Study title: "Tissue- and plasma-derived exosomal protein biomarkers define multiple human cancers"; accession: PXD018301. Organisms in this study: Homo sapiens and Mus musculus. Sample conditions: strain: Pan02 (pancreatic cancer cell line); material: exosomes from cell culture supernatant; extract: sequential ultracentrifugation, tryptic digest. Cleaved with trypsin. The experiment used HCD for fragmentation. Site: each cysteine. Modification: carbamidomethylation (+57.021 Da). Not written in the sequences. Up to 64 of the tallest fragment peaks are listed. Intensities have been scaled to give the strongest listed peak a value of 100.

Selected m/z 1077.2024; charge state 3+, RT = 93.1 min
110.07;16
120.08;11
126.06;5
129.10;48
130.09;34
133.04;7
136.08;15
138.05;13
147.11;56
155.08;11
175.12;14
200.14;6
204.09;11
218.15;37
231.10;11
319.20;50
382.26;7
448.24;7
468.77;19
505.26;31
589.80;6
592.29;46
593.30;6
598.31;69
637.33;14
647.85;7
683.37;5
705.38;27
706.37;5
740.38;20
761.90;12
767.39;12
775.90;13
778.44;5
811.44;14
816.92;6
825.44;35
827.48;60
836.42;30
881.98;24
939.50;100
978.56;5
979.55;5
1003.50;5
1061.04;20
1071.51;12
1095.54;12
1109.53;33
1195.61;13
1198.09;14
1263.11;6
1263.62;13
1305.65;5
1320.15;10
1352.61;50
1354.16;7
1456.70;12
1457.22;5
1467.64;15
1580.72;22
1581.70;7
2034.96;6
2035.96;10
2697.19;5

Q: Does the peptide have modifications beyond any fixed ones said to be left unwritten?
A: No modifications to list.

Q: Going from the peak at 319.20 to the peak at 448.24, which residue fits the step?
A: The match is glutamate (E): gap 129.04, residue mass 129.04.

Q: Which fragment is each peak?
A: y1 (147.11), y2 (218.15), y3 (319.20), y4 (448.24), y5 (505.26), y6 (592.29), y7 (705.38), y8 (836.42), y10 (1109.53), y13 (1352.61), y14 (1467.64), y15 (1580.72), y20 (2034.96), b3 (382.26), b8++ (468.77), b11 (1195.61), b11++ (598.31), b12++ (647.85), b13++ (683.37), b14++ (740.38), b15++ (775.90), b16++ (825.44), b17++ (881.98), b18++ (939.50), b21++ (1061.04), b24++ (1263.11), y1-H2O (129.10), y1-NH3 (130.09), y2-H2O (200.14), b11-NH3++ (589.80), b15-NH3++ (767.39), b16-NH3++ (816.92), b26-H2O++ (1354.16), prec-NH3+++ (1071.51), internal ET (231.10), imm. C(cam) (133.04), b24++ 13C (1263.62), y20 13C (2035.96)

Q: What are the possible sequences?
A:
#1 KPRPTRAEGSDVANAVLDGADCIMLSGETAK	0.99

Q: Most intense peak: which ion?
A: The peak at m/z 939.50 comes from b18++, that is, the first 18 residues (KPRPTRAEGSDVANAVLD), charge 2+.

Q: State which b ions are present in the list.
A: b3, b8, b11, b12, b13, b14, b15, b16, b17, b18, b21 and b24.

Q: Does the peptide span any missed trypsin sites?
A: n = 1; after R6.

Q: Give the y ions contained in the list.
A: y1, y2, y3, y4, y5, y6, y7, y8, y10, y13, y14, y15 and y20.